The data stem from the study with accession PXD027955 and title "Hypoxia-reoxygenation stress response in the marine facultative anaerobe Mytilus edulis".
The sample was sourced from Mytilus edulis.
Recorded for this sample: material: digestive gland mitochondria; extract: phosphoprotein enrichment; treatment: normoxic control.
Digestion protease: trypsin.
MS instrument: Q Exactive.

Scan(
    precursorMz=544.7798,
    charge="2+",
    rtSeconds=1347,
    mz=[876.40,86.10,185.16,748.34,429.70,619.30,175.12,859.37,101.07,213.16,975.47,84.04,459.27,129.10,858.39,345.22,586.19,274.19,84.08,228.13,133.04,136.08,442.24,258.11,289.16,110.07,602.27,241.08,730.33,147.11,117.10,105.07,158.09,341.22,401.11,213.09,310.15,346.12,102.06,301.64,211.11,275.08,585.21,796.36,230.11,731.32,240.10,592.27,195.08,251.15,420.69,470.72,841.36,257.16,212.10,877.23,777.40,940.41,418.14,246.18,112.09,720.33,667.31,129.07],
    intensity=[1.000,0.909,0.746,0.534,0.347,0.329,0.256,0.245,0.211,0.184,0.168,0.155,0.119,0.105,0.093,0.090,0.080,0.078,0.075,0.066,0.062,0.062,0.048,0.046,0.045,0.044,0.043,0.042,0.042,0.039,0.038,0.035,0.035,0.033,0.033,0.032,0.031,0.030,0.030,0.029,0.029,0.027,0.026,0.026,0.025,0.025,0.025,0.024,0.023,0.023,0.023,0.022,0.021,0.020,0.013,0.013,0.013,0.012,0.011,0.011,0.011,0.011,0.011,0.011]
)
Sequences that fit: {"IVQEC[+57.0215]NAVR": "confident, 99%"}
Modified residues: carbamidomethylation on C5
Elemental formula: C44H77N15O15S
Mass error: +0.6 ppm
Bond coverage: 8 of 8
Protein: CTNNA (MEDL_25726, A0A8S3RZT4)
Position in protein: 244-252
Protein's organism: Mytilus edulis
Neutral mass: 1087.545 Da
Order taken from the database: none
Identified fragments:
  876.40 y7
  86.10 Imm-L/I
  185.16 a2
  748.34 y6
  429.70 y7-H2O++
  619.30 y5
  175.12 y1
  859.37 y7-NH3
  101.07 Imm-Q
  213.16 b2
  975.47 y8
  84.04 Imm-E-H2O
  459.27 y4
  858.39 y7-H2O
  345.22 y3
  274.19 y2
  228.13 internal VQ
  133.04 Imm-C(cam)
  442.24 y4-NH3
  258.11 internal QE
  602.27 y5-NH3
  730.33 y6-H2O
  158.09 y1-NH3
  341.22 b3
  310.15 y5++
  346.12 internal C[+57.0215]NA
  102.06 Imm-E
  301.64 y5-NH3++
  275.08 internal C[+57.0215]N
  230.11 internal QE-CO
  240.10 internal QE-H2O
  257.16 y2-NH3
  418.14 internal QEC[+57.0215]
  112.09 Imm-R-NH3